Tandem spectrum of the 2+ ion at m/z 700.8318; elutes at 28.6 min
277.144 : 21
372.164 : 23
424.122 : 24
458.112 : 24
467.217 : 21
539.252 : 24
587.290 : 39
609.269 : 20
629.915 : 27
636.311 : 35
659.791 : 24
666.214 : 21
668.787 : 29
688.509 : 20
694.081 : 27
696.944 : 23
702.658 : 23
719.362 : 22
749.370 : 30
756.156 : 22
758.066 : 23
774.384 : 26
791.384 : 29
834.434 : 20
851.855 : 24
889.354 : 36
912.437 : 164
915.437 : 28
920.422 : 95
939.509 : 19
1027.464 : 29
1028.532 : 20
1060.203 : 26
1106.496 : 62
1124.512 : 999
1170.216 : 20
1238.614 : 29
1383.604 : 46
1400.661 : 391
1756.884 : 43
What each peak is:
749.37 y5
912.44 y6 +Y
1027.46 y7 +D
1124.51 y8 +P
1106.50 y8-H2O
791.38 b6-NH3
1400.66 precursor
Candidate peptides:
#1 YLPDYRMKEW - fairly high, 90%
Modified residues: none
Chemical formula: C66H93N15O17S
Explained intensity: 65%
Backbone bonds with an ion: 4 of 9

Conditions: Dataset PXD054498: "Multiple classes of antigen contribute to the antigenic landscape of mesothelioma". Material from Homo sapiens was analysed. Peptides analyzed as is, no protease digest. Analysis was carried out on Bruker Daltonics timsTOF series.